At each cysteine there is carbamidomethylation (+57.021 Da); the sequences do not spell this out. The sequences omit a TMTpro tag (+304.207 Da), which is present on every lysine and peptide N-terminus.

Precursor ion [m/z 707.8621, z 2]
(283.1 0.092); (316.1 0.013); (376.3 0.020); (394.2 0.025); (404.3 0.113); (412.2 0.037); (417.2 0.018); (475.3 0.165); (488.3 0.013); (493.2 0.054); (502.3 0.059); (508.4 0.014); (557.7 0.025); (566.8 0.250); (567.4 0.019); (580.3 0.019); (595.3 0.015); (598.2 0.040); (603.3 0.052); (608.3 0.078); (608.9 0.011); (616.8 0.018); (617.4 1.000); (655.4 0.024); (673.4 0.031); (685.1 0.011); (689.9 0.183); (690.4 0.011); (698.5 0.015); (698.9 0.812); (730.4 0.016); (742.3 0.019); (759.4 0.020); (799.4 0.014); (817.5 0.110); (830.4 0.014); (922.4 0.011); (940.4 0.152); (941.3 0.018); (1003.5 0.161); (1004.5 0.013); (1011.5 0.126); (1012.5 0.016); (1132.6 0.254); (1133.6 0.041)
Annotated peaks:
mz,ion
283.1,y2
412.2,y3
598.2,y4
940.4,y8
1011.5,y9
404.3,b1
475.3,b2
673.4,b4
817.5,b6
1003.5,b7
1132.6,b8
394.2,y3-H2O
655.4,b4-H2O
376.3,a1
698.9,precursor-H2O++
941.3,y8 iso1
1004.5,b7 iso1
1012.5,y9 iso1
1133.6,b8 iso1
Likeliest peptide: VAPTGSWETY
Probability: 0.99
Other possibilities: none
Modified residues: only the fixed ones | Formula: C59[13C]7H96N12[15N]2O20 | Calculated monoisotopic mass: 1413.7101 Da | Precursor mass error: -0.3 ppm | Matched intensity: 53% | Protein: Cytochrome (KY5_6931, A0A291QJP6) | Location: 772-781 | Protein's organism: Streptomyces formicae | Measured neutral mass: 1413.710 Da | Specificity: one end was not made by the enzyme | Residues whose order the peaks leave open: P3-T4, G5-S6, T9-Y10

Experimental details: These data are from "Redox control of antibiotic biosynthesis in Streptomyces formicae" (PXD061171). The sample was obtained from Streptomyces formicae. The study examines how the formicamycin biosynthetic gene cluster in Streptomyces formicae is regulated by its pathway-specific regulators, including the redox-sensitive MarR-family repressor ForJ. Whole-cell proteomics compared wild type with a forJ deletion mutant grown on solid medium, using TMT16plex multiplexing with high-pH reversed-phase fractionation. The sample: material: whole-cell biomass; medium: SFM agar; time: 5 days growth. For digestion, trypsin was used. The mass spectrometer used was Orbitrap Eclipse, with CID as the fragmentation method. Low-resolution MS/MS; allow 0.5 m/z on fragment masses.